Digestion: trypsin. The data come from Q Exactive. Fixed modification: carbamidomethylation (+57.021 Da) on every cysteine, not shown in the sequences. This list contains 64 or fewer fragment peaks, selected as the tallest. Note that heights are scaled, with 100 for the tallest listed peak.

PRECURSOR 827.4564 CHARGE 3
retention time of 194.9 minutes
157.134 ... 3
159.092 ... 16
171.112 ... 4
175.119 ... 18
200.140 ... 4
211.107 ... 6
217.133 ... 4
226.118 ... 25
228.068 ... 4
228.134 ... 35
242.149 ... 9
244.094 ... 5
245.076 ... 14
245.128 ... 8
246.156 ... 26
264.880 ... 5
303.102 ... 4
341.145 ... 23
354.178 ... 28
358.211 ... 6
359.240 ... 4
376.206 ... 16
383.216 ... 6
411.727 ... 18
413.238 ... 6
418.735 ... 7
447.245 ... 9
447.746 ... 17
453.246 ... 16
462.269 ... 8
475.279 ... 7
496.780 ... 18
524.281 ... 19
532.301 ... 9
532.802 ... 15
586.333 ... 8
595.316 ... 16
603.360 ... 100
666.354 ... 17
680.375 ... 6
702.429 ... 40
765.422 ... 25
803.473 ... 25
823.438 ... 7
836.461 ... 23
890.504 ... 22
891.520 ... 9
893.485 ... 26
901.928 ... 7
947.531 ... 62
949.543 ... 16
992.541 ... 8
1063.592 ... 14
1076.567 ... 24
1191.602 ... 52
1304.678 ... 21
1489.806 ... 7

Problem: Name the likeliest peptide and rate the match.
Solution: VQPQQVAAAVALLDEGSTVPFIAR
ID confidence: 0.99

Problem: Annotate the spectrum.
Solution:
603.360: y5
947.531: y9
1191.602: y11
702.429: y6
228.134: b2
354.178: int. QPQ
893.485: b9
246.156: y2
803.473: y7
226.118: int. QP
1076.567: y10
890.504: y8
1304.678: y12
524.281: int. PQQVA
175.119: y1
595.316: int. PQQVAA
453.246: b4
245.076: int. DE
1063.592: b11
242.149: int. VAA
992.541: b10
245.128: int. PF
586.333: y5-NH3
358.211: int. PFI
413.238: int. ALLD
680.375: b6
211.107: b2-NH3
359.240: y3
171.112: int. VA
200.140: a2
217.133: int. PF-CO

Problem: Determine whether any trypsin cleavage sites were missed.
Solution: It has none.

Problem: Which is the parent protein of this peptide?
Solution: S1 motif domain-containing protein (PA5201, Q9HTY8), residues 20 to 43.

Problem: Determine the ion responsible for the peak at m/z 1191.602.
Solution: Identity of m/z 1191.602: y11 - the last 11 residues (DEGSTVPFIAR), charge 1+.

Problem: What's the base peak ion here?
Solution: m/z 603.360 = y5; the last 5 residues (PFIAR), charge 1+.